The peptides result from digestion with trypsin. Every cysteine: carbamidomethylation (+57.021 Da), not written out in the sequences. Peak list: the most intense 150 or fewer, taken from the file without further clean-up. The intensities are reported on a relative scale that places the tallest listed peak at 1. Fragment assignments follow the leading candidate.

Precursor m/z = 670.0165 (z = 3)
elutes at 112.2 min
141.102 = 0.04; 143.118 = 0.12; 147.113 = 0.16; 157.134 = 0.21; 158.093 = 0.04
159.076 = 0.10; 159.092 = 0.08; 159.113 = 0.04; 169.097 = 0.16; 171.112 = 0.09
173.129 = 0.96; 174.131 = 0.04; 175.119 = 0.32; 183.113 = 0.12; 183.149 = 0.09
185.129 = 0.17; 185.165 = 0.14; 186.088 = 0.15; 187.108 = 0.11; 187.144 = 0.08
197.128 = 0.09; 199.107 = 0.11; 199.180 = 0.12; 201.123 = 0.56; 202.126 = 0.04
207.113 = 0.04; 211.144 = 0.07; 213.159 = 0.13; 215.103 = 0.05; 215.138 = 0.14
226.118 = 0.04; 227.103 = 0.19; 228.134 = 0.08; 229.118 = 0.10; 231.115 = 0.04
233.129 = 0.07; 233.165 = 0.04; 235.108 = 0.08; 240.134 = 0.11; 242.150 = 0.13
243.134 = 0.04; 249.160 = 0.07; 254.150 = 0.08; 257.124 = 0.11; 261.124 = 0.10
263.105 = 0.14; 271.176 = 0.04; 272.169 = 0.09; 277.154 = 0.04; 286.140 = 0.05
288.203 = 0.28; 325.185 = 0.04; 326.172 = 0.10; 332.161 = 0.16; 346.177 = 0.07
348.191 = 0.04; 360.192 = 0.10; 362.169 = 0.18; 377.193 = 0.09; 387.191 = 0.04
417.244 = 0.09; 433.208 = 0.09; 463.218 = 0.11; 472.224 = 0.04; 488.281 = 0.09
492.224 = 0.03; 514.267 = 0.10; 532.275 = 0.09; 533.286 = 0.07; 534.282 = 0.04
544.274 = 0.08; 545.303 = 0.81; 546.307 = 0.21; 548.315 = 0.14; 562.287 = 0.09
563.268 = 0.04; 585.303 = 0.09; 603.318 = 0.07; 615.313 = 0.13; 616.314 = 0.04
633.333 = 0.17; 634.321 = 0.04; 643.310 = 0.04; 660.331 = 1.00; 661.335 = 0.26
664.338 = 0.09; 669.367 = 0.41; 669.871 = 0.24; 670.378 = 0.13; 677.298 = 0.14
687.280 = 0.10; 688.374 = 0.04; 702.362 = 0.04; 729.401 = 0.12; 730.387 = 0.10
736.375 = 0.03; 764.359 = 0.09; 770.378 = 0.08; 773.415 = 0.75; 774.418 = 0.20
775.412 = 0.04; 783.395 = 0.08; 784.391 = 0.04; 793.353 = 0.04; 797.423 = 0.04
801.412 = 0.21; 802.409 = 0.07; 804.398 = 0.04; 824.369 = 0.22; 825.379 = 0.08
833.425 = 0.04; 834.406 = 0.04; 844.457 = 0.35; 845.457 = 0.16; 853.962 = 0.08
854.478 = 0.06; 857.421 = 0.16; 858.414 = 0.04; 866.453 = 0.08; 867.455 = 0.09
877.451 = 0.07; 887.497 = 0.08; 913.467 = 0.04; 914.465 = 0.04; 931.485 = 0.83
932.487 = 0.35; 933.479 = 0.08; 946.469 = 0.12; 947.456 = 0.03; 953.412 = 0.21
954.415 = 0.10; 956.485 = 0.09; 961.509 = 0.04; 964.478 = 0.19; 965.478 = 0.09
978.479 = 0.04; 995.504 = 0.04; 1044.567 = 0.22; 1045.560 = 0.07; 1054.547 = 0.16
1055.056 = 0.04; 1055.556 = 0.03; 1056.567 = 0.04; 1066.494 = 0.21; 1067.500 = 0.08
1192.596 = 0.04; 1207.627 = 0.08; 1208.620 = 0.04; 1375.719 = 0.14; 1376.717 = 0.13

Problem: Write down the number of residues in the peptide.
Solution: Length: 19 residues.

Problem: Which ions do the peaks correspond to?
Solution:
175.119 y1 +R
288.203 y2 +L
417.244 y3 +E
488.281 y4 +A
545.303 y5 +G
660.331 y6 +D
773.415 y7 +L
844.457 y8 +A
931.485 y9 +S
1044.567 y10 +L
1207.627 y11 +Y
1375.719 y13 +PA
201.123 b2 +TV
348.191 b3 +F
463.218 b4 +D
562.287 b5 +V
801.412 b8 +APA
964.478 b9 +Y
158.093 y1-NH3
271.176 y2-NH3
643.310 y6-NH3
913.467 y9-H2O
183.113 b2-H2O
544.274 b5-H2O
615.313 b6-H2O
946.469 b9-H2O
173.129 a2
664.338 prec-NH3+++
141.102 int. AP-CO
143.118 int. VA-CO
157.134 int. AL-CO
159.076 int. SA
169.097 int. AP
171.112 int. VA
185.129 int. AL
187.108 int. DV-CO
207.113 int. AY-CO
215.103 int. DV
215.138 int. EL-CO
229.118 int. LD
235.108 int. AY
240.134 int. APA
243.134 int. EL
249.160 int. YL-CO
263.105 int. FD
277.154 int. YL
286.140 int. DVA
332.161 int. PAY
362.169 int. VFD
387.191 int. SALD
433.208 int. FDVA
532.275 int. PAYLS
174.131 a2 isotope
202.126 b2 isotope
546.307 y5 isotope
616.314 b6-H2O isotope
661.335 y6 isotope
774.418 y7 isotope
802.409 b8 isotope
845.457 y8 isotope
914.465 y9-H2O isotope
932.487 y9 isotope
965.478 b9 isotope
1208.620 y11 isotope
1376.717 y13 isotope

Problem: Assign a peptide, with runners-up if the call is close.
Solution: TVFDVAPAYLSALDGAELR
ID confidence: secure
Lower-ranked matches: none

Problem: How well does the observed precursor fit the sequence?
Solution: The theoretical value, m/z 670.0177, yields a relative error of -1.8 ppm.

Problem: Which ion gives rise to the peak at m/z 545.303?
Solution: m/z 545.303 is assigned as y5, that is, the last 5 residues (GAELR), charge 1+.